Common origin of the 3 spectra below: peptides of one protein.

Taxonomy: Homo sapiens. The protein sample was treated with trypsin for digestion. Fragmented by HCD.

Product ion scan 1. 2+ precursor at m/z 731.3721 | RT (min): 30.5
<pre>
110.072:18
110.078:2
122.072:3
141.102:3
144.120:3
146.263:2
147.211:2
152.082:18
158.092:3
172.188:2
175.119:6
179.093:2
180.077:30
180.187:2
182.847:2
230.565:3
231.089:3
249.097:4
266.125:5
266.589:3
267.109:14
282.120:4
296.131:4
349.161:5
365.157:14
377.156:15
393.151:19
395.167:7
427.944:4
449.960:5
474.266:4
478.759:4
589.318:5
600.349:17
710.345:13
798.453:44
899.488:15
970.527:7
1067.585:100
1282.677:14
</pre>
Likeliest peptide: [+42.0106]-HSQPATPTPLQSR, good
Interpreted peaks: 110.072 imm. H; 152.082 a1; 158.092 y1-NH3; 175.119 y1; 180.077 b1; 249.097 b2-H2O; 267.109 b2; 377.156 b3-H2O; 395.167 b3; 589.318 y11-H2O++; 600.349 y5; 798.453 y7; 899.488 y8; 970.527 y9; 1067.585 y10; 1282.677 y12

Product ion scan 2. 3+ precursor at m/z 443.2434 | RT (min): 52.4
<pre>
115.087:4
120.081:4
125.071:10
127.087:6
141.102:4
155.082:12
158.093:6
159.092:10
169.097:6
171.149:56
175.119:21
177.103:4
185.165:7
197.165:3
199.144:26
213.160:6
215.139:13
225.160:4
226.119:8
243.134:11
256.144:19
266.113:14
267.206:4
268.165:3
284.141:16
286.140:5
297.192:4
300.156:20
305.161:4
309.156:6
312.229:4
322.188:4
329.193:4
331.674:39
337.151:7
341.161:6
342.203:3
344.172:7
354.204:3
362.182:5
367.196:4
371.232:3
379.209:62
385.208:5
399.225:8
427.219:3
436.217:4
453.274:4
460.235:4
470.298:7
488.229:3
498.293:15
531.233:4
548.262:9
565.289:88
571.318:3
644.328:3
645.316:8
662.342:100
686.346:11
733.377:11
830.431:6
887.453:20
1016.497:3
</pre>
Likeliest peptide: VVLEGPAPWGFR, firm
Interpreted peaks: 120.081 imm. F; 127.087 int(GP-CO); 141.102 int(PA-CO); 155.082 int(GP); 158.093 y1-NH3; 159.092 imm. W; 169.097 int(PA); 171.149 a2; 175.119 y1; 185.165 int(VL-CO); 199.144 b2; 213.160 int(VL); 215.139 int(LE-CO); 226.119 int(GPA); 243.134 int(LE); 256.144 int(PW-CO); 284.141 int(PW); 300.156 int(LEG); 305.161 y2-NH3; 312.229 b3; 322.188 y2; 331.674 y5++; 341.161 int(PWG); 342.203 int(VLE); 362.182 y3-NH3; 367.196 y6++; 379.209 y3; 399.225 int(VLEG); 470.298 a5; 488.229 int(PWGF); 498.293 b5; 548.262 y4-NH3; 565.289 y4; 645.316 y5-NH3; 662.342 y5; 733.377 y6; 830.431 y7; 887.453 y8; 1016.497 y9

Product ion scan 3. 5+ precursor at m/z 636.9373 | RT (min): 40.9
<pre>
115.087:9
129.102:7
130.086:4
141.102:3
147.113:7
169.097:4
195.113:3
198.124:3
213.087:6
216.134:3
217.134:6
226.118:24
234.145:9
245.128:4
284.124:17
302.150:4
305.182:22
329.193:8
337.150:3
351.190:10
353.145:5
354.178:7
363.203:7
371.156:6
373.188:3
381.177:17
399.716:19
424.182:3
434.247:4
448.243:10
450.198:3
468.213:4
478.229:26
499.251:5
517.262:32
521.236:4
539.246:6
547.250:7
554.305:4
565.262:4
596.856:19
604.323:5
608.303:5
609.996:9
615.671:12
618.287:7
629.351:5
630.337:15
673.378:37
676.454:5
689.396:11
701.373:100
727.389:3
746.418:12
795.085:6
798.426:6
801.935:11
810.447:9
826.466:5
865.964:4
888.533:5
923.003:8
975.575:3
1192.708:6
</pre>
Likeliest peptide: TARPFGAPPPADSAPQQNGQPLRPLVPDASK, firm
Interpreted peaks: 129.102 y1-H2O; 130.086 y1-NH3; 141.102 int(AP-CO); 147.113 y1; 169.097 int(AP); 195.113 int(PP); 198.124 int(PQ-CO); 213.087 int(PD); 216.134 y2-H2O; 217.134 int(PF-CO); 226.118 int(PQ); 234.145 y2; 245.128 int(PF); 284.124 int(PAD); 302.150 int(PFG); 305.182 y3; 329.193 b3; 351.190 b7++; 354.178 int(PQQ); 363.203 int(APPP); 371.156 int(PADS); 373.188 int(PFGA); 381.177 int(PPAD); 399.716 b8++; 448.243 b9++; 468.213 int(PPADS); 478.229 int(PPPAD); 499.251 y5-H2O; 517.262 y5; 539.246 int(PPADSA); 565.262 int(PPPADS); 596.856 y11++; 615.671 y17+++; 630.337 b6; 673.378 a7; 676.454 int(PLRPLV); 689.396 y13++; 701.373 b7; 746.418 y14++; 795.085 y23+++; 798.426 b8; 801.935 y15-NH3++; 810.447 y15++; 826.466 y8; 865.964 y16-NH3++; 923.003 y17++; 1192.708 y11

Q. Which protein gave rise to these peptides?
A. PDZ and LIM domain protein 7 (PDLIM7, Q9NR12).

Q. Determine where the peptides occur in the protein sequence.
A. VVLEGPAPWGFR (6-17), TARPFGAPPPADSAPQQNGQPLRPLVPDASK (115-145), HSQPATPTPLQSR (246-258).

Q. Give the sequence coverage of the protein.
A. In residues: 56 of 457, or 12%.